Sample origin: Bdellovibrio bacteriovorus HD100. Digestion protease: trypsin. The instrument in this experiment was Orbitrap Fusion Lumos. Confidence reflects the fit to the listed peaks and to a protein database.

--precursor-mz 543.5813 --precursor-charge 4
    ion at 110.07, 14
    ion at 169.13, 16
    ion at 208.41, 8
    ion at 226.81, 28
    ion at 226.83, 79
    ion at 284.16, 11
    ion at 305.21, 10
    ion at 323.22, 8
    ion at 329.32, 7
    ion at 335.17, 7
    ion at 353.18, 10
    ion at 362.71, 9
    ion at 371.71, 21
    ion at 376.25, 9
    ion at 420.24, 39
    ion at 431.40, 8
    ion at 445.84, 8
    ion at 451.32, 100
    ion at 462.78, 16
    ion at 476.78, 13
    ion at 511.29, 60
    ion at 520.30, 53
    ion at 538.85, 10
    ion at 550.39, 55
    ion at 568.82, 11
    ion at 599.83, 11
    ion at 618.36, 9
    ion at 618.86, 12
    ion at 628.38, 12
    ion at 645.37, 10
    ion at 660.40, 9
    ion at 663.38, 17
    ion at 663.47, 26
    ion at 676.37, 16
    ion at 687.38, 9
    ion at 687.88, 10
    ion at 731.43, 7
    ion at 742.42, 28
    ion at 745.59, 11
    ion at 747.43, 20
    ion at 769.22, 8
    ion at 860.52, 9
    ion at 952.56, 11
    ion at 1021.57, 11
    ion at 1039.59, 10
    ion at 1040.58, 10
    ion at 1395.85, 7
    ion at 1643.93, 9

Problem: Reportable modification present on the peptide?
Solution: Yes. On the peptide: a TMTpro tag on the N-terminus and a TMTpro tag on K15.

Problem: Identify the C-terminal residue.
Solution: Lysine, symbol K.

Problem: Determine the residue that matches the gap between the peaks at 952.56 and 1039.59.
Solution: The match is serine (S): gap 87.03, residue mass 87.03.

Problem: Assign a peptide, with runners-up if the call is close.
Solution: [TMTpro]-HVSNPLSPVSSVLVK[TMTpro]
P(correct): 99%

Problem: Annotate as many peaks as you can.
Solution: 110.07: immonium H; 284.16: int(SPV); 305.21: tag ion; 362.71: b4-H2O++; 371.71: b4++; 420.24: b5++; 451.32: y1; 476.78: b6++; 511.29: b7-H2O++; 520.30: b7++; 550.39: y2; 568.82: b8++; 618.36: b9++; 618.86: b9++ M+1; 628.38: b3; 663.47: y3; 742.42: b4; 952.56: b6; 1021.57: b7-H2O; 1039.59: b7

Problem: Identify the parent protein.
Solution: EF-hand domain-containing protein (Bd2723, Q6MJP7), residues 71 to 85.